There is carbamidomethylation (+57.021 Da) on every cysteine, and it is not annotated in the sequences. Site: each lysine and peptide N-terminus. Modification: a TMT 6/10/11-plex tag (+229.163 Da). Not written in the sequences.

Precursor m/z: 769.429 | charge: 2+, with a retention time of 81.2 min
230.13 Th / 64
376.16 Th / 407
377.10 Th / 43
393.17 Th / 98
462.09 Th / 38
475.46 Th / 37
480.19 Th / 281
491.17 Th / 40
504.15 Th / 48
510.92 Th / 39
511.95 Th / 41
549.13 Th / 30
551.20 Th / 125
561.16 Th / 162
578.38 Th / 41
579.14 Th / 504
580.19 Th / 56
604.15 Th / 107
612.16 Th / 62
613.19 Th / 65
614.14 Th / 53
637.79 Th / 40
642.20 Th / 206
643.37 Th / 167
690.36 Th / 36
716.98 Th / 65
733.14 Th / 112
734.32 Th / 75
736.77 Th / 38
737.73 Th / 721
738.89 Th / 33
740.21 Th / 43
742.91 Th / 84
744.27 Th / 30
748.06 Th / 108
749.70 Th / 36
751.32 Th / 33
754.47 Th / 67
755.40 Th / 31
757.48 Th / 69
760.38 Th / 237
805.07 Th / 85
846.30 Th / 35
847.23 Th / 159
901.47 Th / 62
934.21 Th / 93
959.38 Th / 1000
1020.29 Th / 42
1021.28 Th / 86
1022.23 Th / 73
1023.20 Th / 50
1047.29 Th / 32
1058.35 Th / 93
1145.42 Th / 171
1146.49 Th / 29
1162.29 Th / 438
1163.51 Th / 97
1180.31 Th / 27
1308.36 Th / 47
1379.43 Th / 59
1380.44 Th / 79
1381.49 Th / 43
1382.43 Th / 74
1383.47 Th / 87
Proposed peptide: YSVPEEIDK [50%]; alternatively YSVPEELDK [50%]
Neutral mass: 1536.843 Da
Ions assigned, taking the likeliest candidate: y6 959.38, b3 579.14, b8 1162.29, y1 376.16, b2 or y6²⁺ 480.19, prec-H2O²⁺ 760.38, y8 1145.42, b3-H2O 561.16, a3 551.20, y4 733.14, y3 604.15, b1 393.17, b6 934.21, y7 1058.35, b5 805.07, b3 iso1 580.19, y1 iso1 377.10, y2 491.17, b2-H2O 462.09, b7 1047.29, y8 iso1 1146.49

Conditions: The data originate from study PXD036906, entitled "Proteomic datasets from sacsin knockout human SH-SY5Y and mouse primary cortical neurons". The sample was obtained from Mus musculus. Protease: trypsin. Which fragmentation method? CID. Expect fragment mass errors of up to 0.5 m/z.